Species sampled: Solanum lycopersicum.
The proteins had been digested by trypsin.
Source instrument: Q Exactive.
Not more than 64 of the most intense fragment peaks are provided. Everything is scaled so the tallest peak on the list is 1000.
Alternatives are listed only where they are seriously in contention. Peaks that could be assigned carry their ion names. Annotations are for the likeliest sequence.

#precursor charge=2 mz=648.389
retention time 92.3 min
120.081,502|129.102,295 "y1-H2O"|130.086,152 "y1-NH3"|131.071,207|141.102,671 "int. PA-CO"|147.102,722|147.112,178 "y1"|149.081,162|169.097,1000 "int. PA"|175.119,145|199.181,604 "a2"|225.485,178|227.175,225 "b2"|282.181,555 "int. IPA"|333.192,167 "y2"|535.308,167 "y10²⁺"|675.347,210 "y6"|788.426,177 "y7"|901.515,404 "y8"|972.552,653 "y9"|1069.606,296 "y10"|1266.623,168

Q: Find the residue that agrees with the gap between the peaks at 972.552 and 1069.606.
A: A residue mass of 97.053, that of proline (P), matches the observed gap of 97.054.

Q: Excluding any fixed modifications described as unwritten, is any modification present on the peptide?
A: Nope.

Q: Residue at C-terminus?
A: Lysine, K.

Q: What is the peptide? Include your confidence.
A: IIPALLADGVWK - near certain

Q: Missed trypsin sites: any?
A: No site was missed.

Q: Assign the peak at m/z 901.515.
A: The signal at m/z 901.515 is annotated y8: the last 8 residues (LLADGVWK), charge 1+.

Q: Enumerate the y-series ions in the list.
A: y1, y2, y6, y7, y8, y9 and y10.